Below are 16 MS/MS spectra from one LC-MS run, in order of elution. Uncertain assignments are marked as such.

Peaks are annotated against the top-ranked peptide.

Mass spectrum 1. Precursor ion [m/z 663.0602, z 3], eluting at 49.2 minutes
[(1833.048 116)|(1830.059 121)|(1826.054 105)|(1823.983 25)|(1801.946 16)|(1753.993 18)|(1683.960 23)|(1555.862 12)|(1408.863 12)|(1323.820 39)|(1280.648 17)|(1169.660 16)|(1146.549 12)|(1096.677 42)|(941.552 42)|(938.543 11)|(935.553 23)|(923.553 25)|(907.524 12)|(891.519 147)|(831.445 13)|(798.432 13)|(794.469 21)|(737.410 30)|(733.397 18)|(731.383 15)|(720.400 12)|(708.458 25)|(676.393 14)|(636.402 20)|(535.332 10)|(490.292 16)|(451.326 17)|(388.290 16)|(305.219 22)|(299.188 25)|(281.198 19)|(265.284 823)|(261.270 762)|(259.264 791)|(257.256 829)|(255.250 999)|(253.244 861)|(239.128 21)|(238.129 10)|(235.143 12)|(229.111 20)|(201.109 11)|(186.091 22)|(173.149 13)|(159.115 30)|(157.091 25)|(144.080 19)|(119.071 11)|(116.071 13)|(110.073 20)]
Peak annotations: 451.326 [y1], 490.292 [b2], 636.402 [y3], 676.393 [b8^2+], 794.469 [y5], 891.519 [y6], 1096.677 [b5], 1323.820 [y7]
Best hit: (tmtpro)-ANSSK(tmtpro)PSAGQK(tmtpro), 0.90
Molecular formula: C67[13C]21H150N18[15N]6O26
Share of listed intensity explained: 5%
Cleavages seen: 6 of 10
Residues whose order the peaks leave open: A1-N2, S7-A8, G9-Q10

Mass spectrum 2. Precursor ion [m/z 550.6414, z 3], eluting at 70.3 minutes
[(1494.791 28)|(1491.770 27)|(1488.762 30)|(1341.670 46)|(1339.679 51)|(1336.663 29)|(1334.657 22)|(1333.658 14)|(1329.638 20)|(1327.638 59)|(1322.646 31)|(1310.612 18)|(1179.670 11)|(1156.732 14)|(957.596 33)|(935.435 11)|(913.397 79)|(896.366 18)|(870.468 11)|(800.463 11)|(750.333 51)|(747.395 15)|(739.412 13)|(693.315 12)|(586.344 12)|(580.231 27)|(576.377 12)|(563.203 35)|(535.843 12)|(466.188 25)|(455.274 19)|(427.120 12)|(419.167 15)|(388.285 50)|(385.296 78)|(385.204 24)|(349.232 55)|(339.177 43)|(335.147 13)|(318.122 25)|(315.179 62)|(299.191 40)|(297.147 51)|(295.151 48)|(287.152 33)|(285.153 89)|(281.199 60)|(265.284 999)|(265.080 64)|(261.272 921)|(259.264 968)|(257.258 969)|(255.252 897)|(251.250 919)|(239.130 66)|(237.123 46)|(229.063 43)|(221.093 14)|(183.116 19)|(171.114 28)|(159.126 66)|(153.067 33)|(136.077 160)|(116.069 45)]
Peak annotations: 136.077 [immonium Y], 318.122 [y2-17], 335.147 [y2], 466.188 [y3], 535.843 [b4^2+], 563.203 [y4-17], 580.231 [y4], 693.315 [y5], 750.333 [y6], 896.366 [y7-17], 913.397 [y7], 957.596 [b3]
Best hit: (tmtpro)-K(tmtpro)YGLNMC(cam)R, 0.90
Molecular formula: C59[13C]14H122N16[15N]4O18S2
Share of listed intensity explained: 6%
Cleavages seen: 6 of 7
Residues whose order the peaks leave open: C7-R8

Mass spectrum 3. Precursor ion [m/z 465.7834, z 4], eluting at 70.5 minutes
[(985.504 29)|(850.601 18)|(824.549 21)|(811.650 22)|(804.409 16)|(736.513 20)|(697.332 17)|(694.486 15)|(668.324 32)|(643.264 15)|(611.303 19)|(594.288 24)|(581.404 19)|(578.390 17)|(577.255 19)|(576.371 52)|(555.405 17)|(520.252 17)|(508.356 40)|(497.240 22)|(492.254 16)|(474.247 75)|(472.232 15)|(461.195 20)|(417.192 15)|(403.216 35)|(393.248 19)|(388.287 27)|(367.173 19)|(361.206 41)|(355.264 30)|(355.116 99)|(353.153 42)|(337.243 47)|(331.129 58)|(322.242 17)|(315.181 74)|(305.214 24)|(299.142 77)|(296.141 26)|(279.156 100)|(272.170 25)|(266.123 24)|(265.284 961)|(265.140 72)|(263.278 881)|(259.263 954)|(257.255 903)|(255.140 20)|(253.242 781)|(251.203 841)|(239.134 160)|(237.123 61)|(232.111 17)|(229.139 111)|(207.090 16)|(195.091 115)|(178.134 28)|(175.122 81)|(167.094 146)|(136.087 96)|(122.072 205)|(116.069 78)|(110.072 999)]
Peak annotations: 110.072 [immonium H], 175.122 [y1], 272.170 [y2], 305.214 [tag ion], 403.216 [y3], 474.247 [y4], 594.288 [y5-17], 611.303 [y5], 668.324 [y6], 850.601 [b2]
Best hit: (tmtpro)-K(tmtpro)LQLTGHAMPR, 0.90
Molecular formula: C70[13C]14H144N20[15N]4O20S
Share of listed intensity explained: 15%
Cleavages seen: 7 of 10
Residues whose order the peaks leave open: K1-L2, Q3-T5

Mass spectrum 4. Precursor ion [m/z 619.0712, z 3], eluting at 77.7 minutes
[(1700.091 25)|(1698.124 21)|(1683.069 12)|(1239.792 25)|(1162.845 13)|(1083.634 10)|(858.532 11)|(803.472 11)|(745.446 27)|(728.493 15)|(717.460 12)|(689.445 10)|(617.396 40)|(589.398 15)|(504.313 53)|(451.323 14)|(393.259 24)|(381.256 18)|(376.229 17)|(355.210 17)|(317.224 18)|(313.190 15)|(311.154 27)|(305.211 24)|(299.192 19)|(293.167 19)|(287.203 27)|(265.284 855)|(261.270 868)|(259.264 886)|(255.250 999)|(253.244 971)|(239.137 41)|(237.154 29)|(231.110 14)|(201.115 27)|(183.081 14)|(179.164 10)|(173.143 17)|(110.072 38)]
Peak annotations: 451.323 [y1], 504.313 [b2], 589.398 [a3], 617.396 [b3], 717.460 [a4], 745.446 [b4], 858.532 [b5]
Best hit: (tmtpro)-AQIQLNK(tmtpro)K(tmtpro), 0.90
Molecular formula: C65[13C]21H150N16[15N]6O21
Share of listed intensity explained: 3%
Cleavages seen: 5 of 7
Residues whose order the peaks leave open: A1-Q2, N6-K7

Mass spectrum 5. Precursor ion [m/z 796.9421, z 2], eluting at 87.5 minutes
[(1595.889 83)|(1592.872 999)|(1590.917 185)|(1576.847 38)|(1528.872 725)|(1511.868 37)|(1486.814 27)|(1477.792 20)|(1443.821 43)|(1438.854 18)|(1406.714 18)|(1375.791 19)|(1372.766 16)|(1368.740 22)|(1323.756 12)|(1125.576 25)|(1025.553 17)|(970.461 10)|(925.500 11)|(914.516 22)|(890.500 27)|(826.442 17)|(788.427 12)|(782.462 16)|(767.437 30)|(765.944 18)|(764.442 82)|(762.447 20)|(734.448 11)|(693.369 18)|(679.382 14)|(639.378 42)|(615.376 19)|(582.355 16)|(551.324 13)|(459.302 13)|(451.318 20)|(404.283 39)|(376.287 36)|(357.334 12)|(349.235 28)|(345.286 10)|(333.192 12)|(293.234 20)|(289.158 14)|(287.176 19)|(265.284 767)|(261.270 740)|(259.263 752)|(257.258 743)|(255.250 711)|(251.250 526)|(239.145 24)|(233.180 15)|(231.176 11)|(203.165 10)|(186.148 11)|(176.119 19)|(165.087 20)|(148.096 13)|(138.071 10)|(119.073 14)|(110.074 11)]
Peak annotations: 376.287 [a1], 404.283 [b1], 451.318 [y1], 551.324 [b2], 582.355 [y2], 615.376 [b3-64], 639.378 [y3], 679.382 [b3], 762.447 [b4-64], 767.437 [y4], 788.427 [parent-17^2+], 826.442 [b4], 890.500 [b5-64], 914.516 [y5], 1025.553 [y6-17], 1592.872 [parent]
Best hit: (tmtpro)-VM(ox)QFQGMK(tmtpro), 0.90
Molecular formula: C58[13C]14H119N13[15N]4O18S2
Share of listed intensity explained: 18%
Cleavages seen: 7 of 7
Residues whose order the peaks leave open: none

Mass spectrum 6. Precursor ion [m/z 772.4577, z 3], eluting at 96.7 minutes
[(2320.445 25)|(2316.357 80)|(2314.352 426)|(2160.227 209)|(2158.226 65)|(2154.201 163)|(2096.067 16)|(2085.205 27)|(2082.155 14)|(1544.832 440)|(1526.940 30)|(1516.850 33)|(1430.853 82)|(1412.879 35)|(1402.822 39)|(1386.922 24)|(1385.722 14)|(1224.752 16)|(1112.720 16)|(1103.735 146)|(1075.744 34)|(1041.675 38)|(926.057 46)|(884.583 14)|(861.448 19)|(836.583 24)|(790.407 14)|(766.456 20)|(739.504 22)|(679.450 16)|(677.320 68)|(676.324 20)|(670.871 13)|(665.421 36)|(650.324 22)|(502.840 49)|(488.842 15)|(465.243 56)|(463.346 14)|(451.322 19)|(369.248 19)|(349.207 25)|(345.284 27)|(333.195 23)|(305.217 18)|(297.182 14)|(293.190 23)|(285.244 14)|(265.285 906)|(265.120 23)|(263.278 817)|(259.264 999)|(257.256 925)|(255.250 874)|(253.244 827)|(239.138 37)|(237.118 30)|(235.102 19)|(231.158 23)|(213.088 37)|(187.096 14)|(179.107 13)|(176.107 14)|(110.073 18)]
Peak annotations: 451.322 [y1], 465.243 [b1], 677.320 [b3], 766.456 [parent-18^3+], 790.407 [b4], 861.448 [b5], 926.057 [y12^2+], 1041.675 [y4], 1112.720 [y5]
Best hit: (tmtpro)-C(cam)PDIATQLAGTK(tmtpro)K(tmtpro), 0.90
Molecular formula: C83[13C]21H178N20[15N]6O29S
Share of listed intensity explained: 4%
Cleavages seen: 7 of 12
Residues whose order the peaks leave open: P2-D3, T6-L8, G10-K12

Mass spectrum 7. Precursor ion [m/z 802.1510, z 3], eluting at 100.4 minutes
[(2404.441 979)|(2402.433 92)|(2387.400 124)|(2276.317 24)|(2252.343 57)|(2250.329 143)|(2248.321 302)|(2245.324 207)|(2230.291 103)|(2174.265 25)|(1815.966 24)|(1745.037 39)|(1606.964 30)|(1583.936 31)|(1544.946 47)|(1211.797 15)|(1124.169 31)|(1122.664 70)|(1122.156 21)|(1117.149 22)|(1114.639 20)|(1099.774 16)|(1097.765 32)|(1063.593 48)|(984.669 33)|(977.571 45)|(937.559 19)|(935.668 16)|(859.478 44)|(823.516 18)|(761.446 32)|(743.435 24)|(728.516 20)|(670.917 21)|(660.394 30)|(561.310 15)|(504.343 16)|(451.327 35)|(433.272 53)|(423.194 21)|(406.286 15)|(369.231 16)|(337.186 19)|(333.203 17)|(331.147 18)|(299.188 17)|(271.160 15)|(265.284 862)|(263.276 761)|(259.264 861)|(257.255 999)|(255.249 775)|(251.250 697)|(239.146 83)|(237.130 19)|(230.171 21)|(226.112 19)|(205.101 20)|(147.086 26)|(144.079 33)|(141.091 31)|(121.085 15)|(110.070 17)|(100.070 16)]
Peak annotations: 433.272 [b1], 451.327 [y1], 504.343 [a2], 660.394 [b3], 670.917 [y6^2+], 743.435 [b4-18], 761.446 [b4], 977.571 [b12^2+], 984.669 [y3], 1097.765 [y4], 1211.797 [y5], 1544.946 [y8], 1745.037 [y10], 2404.441 [parent]
Best hit: (tmtpro)-QVQTVGFENITK(tmtpro)K(tmtpro), 0.90
Molecular formula: C90[13C]21H185N21[15N]6O30
Share of listed intensity explained: 17%
Cleavages seen: 9 of 12
Residues whose order the peaks leave open: V2-Q3, G6-F7, T11-K12

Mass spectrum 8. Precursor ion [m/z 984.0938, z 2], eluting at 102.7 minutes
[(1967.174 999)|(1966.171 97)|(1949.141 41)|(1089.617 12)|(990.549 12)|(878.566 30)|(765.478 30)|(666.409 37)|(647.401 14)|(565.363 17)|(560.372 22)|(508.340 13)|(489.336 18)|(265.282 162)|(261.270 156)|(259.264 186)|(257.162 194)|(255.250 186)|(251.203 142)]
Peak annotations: 489.336 [b2], 508.340 [y2], 560.372 [b3], 565.363 [y3], 647.401 [b4], 666.409 [y4], 765.478 [y5], 878.566 [y6], 990.549 [b8], 1089.617 [b9], 1967.174 [parent]
Best hit: (tmtpro)-AIASTGANVIVTGGK(tmtpro), 0.90
Molecular formula: C74[13C]14H153N19[15N]4O26
Share of listed intensity explained: 51%
Cleavages seen: 9 of 14
Residues whose order the peaks leave open: A1-I2, T5-N8, G14-K15

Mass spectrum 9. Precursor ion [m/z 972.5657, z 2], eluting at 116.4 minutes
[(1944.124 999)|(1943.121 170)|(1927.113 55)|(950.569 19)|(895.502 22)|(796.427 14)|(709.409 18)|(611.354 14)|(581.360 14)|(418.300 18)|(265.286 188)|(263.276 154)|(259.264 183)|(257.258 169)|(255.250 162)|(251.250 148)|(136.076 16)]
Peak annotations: 136.076 [immonium Y], 418.300 [b1], 581.360 [b2], 611.354 [y2], 709.409 [b3], 796.427 [y4], 895.502 [y5], 950.569 [b5], 1944.124 [parent]
Best hit: (tmtpro)-IYQLQVVANC(cam)K(tmtpro), 0.90
Molecular formula: C75[13C]14H148N18[15N]4O23S
Share of listed intensity explained: 48%
Cleavages seen: 7 of 10
Residues whose order the peaks leave open: L4-Q5, A8-N9, C10-K11

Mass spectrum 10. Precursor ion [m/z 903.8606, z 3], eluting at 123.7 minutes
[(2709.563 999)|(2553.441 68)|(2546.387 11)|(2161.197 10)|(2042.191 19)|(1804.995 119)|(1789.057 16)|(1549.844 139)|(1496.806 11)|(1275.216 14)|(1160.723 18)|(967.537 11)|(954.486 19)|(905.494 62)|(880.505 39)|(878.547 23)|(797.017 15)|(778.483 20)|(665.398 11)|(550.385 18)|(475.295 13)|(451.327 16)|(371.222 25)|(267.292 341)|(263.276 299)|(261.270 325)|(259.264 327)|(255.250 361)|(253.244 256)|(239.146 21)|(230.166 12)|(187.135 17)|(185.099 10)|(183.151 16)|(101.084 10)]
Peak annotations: 451.327 [y1], 550.385 [y2], 797.017 [y9^2+], 878.547 [y10^2+], 880.505 [b10^2+], 954.486 [b6], 1160.723 [y8], 1549.844 [b8], 2709.563 [parent]
Best hit: (tmtpro)-TFNATDYK(tmtpro)PIATIDVK(tmtpro), 0.90
Molecular formula: C106[13C]21H204N22[15N]6O35
Share of listed intensity explained: 35%
Cleavages seen: 6 of 15
Residues whose order the peaks leave open: T1-D6, P9-I10, A11-D14

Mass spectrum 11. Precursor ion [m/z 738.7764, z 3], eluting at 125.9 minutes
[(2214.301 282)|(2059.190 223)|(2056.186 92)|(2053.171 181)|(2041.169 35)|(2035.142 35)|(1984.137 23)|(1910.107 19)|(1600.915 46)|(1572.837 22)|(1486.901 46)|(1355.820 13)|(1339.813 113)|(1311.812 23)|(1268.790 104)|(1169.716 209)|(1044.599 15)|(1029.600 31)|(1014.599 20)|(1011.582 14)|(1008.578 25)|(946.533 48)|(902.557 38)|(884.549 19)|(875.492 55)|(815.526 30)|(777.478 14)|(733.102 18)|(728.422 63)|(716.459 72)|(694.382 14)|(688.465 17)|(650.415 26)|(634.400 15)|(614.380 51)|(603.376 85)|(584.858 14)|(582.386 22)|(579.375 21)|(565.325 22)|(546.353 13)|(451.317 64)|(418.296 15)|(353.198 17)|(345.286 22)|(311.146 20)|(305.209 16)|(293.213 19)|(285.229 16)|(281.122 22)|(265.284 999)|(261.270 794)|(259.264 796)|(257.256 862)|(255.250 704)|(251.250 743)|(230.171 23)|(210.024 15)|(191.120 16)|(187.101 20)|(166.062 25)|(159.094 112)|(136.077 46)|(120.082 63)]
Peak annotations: 120.082 [immonium F], 136.077 [immonium Y], 451.317 [y1], 614.380 [y2], 728.422 [y3], 733.102 [parent-17^3+], 875.492 [y4], 946.533 [y5], 1169.716 [b5], 1268.790 [b6], 1339.813 [b7], 1486.901 [b8], 1600.915 [b9], 2214.301 [parent]
Best hit: (tmtpro)-K(tmtpro)LGFDVAFNYK(tmtpro), 0.85; another sequence or form, 0.15
Molecular formula: C87[13C]21H167N17[15N]6O25
Share of listed intensity explained: 16%
Cleavages seen: 6 of 10
Residues whose order the peaks leave open: K1-D5

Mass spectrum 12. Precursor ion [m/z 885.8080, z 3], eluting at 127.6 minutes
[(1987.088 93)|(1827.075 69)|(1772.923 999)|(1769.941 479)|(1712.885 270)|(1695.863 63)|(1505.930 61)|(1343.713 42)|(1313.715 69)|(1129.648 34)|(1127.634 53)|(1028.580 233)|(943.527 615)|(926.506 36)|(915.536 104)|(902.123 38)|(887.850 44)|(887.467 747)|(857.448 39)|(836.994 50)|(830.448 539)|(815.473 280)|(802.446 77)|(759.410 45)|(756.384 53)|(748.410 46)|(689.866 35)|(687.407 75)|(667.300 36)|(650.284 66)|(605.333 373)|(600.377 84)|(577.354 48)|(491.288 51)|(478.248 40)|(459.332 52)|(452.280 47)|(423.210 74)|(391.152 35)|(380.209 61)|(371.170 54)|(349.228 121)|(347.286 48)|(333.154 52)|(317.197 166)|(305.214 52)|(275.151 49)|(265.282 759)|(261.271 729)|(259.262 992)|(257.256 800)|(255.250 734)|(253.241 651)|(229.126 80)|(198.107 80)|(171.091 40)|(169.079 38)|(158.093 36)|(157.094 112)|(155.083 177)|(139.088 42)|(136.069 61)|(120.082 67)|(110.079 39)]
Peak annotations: 158.093 [y1-17], 229.126 [y2-17], 305.214 [tag ion], 317.197 [y3], 491.288 [b1], 600.377 [y6], 605.333 [b2], 687.407 [y7], 756.384 [y15-17^2+], 759.410 [b4], 802.446 [a5], 815.473 [y8], 830.448 [b5], 915.536 [a6], 926.506 [b6-17], 943.527 [b6], 1028.580 [y10], 1127.634 [b8], 1313.715 [y13], 1695.863 [y17-17], 1712.885 [y17]
Best hit: (tmtpro)-WNPGALPSNTGEVNVQSGIIAAR, 0.99
Molecular formula: C110[13C]7H188N32[15N]2O36
Share of listed intensity explained: 27%
Cleavages seen: 12 of 22
Residues whose order the peaks leave open: P3-G4, P7-S8, N9-T10, G11-V13, N14-V15, G18-I20, A21-R23

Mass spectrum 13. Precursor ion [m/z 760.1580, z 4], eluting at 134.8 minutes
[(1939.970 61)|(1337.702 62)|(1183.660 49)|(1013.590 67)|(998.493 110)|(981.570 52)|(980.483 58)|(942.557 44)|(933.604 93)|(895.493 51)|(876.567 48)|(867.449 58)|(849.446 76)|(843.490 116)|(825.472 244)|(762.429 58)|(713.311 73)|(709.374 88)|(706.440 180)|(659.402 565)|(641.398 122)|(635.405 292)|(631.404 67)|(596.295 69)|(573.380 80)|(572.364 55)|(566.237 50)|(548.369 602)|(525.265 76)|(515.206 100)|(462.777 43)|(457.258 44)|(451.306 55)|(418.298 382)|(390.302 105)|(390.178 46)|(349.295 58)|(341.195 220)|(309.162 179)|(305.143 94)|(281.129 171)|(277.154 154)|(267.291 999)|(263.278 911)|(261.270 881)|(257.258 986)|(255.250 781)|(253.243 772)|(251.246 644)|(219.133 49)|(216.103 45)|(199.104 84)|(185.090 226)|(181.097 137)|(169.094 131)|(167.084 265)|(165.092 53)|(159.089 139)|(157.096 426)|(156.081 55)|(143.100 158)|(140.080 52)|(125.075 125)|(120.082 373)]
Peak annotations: 120.082 [immonium F], 390.302 [a1], 418.298 [b1], 515.206 [internal PSNTD], 525.265 [internal PGSPSV], 548.369 [y2], 572.364 [b3], 631.404 [a4], 635.405 [y3], 641.398 [b4-18], 659.402 [b4], 706.440 [y4], 825.472 [b6-18], 843.490 [b6], 942.557 [b7], 1013.590 [b8], 1939.970 [b17-18]
Best hit: (tmtpro)-IPGSPSVAPTPSNTDMTFGGLASPK(tmtpro), 0.90
Molecular formula: C122[13C]14H219N29[15N]4O42S
Share of listed intensity explained: 26%
Cleavages seen: 9 of 24
Residues whose order the peaks leave open: P2-G3, P5-S6, P9-L21, P24-K25

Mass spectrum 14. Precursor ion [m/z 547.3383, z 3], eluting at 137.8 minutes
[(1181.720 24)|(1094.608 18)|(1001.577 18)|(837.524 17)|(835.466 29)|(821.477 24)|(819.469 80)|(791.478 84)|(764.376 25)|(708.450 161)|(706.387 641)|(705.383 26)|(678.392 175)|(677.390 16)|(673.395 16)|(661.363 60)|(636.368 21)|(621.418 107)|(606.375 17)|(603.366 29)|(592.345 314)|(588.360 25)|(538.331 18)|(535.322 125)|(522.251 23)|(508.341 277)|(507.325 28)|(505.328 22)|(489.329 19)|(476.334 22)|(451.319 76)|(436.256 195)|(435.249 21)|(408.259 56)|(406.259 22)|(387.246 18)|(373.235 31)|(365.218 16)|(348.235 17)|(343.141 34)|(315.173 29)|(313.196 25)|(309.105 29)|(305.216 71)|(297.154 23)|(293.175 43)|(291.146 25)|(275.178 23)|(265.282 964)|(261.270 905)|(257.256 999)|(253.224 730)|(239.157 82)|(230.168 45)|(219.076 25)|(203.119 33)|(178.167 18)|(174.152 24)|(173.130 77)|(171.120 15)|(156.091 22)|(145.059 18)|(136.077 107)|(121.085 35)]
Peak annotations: 305.216 [tag ion], 408.259 [a1], 436.256 [b1], 451.319 [y1], 507.325 [a2], 508.341 [y2], 535.322 [b2], 592.345 [b3], 621.418 [y3], 678.392 [a4], 706.387 [b4], 708.450 [y4], 791.478 [a5], 819.469 [b5], 1001.577 [b7-18]
Best hit: (tmtpro)-MVGNLLSLGK(tmtpro), 0.99
Molecular formula: C61[13C]14H132N14[15N]4O19S
Share of listed intensity explained: 33%
Cleavages seen: 9 of 9
Residues whose order the peaks leave open: none

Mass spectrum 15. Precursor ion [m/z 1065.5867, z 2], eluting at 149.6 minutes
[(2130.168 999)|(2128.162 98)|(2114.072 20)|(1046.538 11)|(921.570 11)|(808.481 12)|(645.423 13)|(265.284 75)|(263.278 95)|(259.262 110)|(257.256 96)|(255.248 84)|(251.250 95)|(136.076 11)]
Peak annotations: 136.076 [immonium Y], 645.423 [b3], 808.481 [b4], 921.570 [b5], 1046.538 [y9], 2130.168 [parent]
Best hit: (tmtpro)-NLLYIYPQSLNFANR, 0.90
Molecular formula: C93[13C]7H153N23[15N]2O26
Share of listed intensity explained: 61%
Cleavages seen: 4 of 14
Residues whose order the peaks leave open: N1-L3, P7-R15

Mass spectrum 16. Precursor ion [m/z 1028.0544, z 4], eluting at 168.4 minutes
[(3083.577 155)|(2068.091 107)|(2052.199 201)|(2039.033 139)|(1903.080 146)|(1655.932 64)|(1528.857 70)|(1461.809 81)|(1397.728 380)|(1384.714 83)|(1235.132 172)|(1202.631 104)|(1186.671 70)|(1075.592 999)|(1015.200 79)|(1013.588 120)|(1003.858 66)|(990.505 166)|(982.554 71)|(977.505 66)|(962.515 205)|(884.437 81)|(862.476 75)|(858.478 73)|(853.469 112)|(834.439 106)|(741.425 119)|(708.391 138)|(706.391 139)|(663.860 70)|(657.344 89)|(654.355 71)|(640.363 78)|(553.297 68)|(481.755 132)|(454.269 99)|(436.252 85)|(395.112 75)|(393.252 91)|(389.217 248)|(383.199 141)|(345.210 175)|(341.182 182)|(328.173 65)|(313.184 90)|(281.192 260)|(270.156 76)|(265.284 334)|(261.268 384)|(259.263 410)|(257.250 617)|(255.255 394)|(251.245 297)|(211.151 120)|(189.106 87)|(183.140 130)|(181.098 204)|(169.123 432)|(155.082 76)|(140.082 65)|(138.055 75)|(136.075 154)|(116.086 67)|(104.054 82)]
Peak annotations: 104.054 [immonium M], 341.182 [internal PATA], 393.252 [internal PVPV], 454.269 [internal PATAL], 553.297 [internal PDGLAV], 706.391 [b4], 834.439 [b6], 962.515 [b7], 990.505 [y9], 1075.592 [b8], 1384.714 [y13], 1528.857 [b13]
Best hit: (tmtpro)-AMQAAGQIPATALLPTMTPDGLAVTPTPVPVVGSQM(ox)TR, 0.60; another sequence or form, 0.40

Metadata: The specimen is from Cricetulus griseus. The sample: run type: fraction series; strain: CHO-K1 GS; material: cells; extract: tryptic peptides, high pH reversed-phase fraction; fraction: fraction 4. enzyme=trypsin. The data come from timsTOF Pro.